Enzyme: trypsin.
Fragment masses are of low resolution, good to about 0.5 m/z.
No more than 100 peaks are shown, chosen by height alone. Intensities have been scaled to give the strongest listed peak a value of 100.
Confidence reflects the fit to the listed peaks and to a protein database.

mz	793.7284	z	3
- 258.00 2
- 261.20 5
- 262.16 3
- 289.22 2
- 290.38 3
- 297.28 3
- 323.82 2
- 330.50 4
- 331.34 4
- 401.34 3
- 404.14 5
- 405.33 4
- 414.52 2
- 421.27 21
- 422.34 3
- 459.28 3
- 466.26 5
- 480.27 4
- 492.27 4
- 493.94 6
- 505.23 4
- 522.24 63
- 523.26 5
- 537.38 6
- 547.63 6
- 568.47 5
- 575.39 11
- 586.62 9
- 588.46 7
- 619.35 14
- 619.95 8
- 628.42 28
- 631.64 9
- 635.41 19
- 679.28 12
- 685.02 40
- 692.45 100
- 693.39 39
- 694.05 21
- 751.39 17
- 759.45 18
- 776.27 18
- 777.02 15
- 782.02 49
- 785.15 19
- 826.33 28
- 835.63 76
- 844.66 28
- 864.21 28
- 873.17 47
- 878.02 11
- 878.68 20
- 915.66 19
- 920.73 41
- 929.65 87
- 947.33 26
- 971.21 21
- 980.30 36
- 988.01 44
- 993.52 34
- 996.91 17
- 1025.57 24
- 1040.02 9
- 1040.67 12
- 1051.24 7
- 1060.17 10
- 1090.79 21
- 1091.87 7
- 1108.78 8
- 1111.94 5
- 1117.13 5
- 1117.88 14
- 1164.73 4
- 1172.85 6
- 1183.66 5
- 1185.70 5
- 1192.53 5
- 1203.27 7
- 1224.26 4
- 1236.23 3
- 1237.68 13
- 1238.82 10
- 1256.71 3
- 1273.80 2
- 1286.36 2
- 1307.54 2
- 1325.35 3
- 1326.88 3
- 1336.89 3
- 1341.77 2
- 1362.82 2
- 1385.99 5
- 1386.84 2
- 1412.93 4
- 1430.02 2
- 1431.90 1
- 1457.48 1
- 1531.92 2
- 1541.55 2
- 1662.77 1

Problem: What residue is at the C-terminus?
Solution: Lysine (K).

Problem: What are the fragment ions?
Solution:
261.20  y2 +NK
421.27  y3 +C(cam)
522.24  y4 +T
635.41  y5 +I
692.45  y6 +G
878.68  y8 +SV
993.52  y9 +D
1273.80  b13
1386.84  b14 +L
694.05  b14(2+)
751.39  b15(2+) +D
844.66  b17(2+) +SV
873.17  b18(2+) +G
929.65  b19(2+) +I
980.30  b20(2+) +T
1060.17  b21(2+) +C(cam)
1117.13  b22(2+) +N
404.14  y3-NH3
505.23  y4-NH3
297.28  b4-H2O
568.47  b7-H2O
1025.57  b11-H2O
1256.71  b13-NH3
628.42  b13-H2O(2+)
685.02  b14-H2O(2+)
835.63  b17-H2O(2+)
864.21  b18-H2O(2+)
920.73  b19-H2O(2+)
971.21  b20-H2O(2+)
523.26  y4 13C
693.39  y6 13C

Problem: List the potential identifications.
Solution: GSIGLTGKEAEETLDSVGITC(cam)NK, probability 99%

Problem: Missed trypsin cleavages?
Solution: 1, after K8.

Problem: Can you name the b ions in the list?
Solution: b13, b14, b15, b17, b18, b19, b20, b21 and b22.

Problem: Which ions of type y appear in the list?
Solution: y2, y3, y4, y5, y6, y8 and y9.